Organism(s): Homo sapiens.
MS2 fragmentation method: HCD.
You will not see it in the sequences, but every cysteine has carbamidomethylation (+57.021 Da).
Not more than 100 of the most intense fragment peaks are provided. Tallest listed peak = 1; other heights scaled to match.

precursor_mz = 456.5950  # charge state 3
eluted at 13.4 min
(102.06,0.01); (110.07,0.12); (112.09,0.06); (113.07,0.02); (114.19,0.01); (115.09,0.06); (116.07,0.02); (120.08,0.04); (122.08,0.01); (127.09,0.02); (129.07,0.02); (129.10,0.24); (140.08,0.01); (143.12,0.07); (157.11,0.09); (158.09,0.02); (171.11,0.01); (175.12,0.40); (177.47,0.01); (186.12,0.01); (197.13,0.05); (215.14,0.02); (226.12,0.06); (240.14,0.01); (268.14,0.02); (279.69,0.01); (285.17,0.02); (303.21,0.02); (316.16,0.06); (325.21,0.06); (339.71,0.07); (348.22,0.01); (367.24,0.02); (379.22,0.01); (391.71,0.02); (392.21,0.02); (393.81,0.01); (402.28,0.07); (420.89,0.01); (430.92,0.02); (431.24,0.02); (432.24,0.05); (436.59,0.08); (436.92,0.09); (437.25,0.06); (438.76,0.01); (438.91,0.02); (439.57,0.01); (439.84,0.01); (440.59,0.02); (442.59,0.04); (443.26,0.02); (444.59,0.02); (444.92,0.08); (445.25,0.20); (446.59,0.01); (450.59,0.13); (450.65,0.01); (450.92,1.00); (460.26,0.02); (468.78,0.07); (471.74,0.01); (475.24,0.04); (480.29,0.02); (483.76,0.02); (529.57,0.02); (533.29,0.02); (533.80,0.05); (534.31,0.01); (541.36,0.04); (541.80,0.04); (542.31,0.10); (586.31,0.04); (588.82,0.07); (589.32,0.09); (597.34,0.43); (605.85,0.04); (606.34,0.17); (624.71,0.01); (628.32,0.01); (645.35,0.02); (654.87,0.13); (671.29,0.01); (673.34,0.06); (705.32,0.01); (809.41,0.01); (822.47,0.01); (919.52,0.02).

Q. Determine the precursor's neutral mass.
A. M = (m/z − 1.00728) × 3 = 1366.763 Da.

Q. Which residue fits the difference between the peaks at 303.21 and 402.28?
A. Gap of 99.07 observed, consistent with residue mass 99.07 for valine (V).

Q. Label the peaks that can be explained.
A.
mz,ion
110.07,imm(H)
112.09,imm(R-NH3)
120.08,imm(F)
157.11,y1-H2O
158.09,y1-NH3
175.12,y1
268.14,b2-NH3
279.69,y4++
285.17,b2
303.21,y2
339.71,y5-NH3++
348.22,y5++
402.28,y3
432.24,b3
450.59,prec-H2O+++
450.92,prec-NH3+++
460.26,y8-NH3++
468.78,y8++
475.24,b8-NH3++
483.76,b8++
533.29,b9++
533.80,y9-NH3++
541.36,y4-NH3
542.31,y9++
586.31,b5
588.82,b10-NH3++
589.32,b10-NH3++ iso1
597.34,b10++
606.34,y10++
645.35,a6
673.34,b6
822.47,y7-NH3
919.52,y8-NH3

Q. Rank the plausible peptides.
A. RQFPGSHRVKR - 0.99

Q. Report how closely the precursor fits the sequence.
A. The calculated value is m/z 456.5971, and the resulting error is -4.6 ppm.

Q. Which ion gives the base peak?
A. The peak at m/z 450.92 is prec-NH3+++: the whole peptide after loss of ammonia.